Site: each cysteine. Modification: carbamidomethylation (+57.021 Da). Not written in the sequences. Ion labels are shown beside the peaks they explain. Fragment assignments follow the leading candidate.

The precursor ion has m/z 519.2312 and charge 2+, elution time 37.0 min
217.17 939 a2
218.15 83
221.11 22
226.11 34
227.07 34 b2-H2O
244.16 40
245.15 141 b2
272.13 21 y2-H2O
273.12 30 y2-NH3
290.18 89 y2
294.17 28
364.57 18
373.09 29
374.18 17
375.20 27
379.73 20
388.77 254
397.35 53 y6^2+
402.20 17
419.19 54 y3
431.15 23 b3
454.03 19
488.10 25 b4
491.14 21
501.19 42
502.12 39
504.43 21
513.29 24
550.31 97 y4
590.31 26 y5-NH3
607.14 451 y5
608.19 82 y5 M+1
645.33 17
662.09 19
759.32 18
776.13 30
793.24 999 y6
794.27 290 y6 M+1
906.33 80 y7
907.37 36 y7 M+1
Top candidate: MIWGMEDR
Probability correct: 0.99
Modified residues: none | Chemical formula: C44H68N12O13S2 | Theoretical neutral mass: 1036.4470 Da | Matched intensity: 80% | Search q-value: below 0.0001 | From protein: AB hydrolase superfamily protein YfhM (yfhM, O31581) | Position in protein: 231-238 | Organism: Bacillus subtilis | Order not shown by the fragments: D7-R8

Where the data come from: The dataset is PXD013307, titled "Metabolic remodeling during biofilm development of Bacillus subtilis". Species sampled: Bacillus subtilis subsp. subtilis NCIB 3610 = ATCC 6051 = DSM 10. Recorded for this sample: strain: NCIB 3610; material: pellicle biofilm cells; time: 28 h. The digest was prepared with trypsin. Fragmentation | HCD. Fragment tolerance: 0.5 m/z.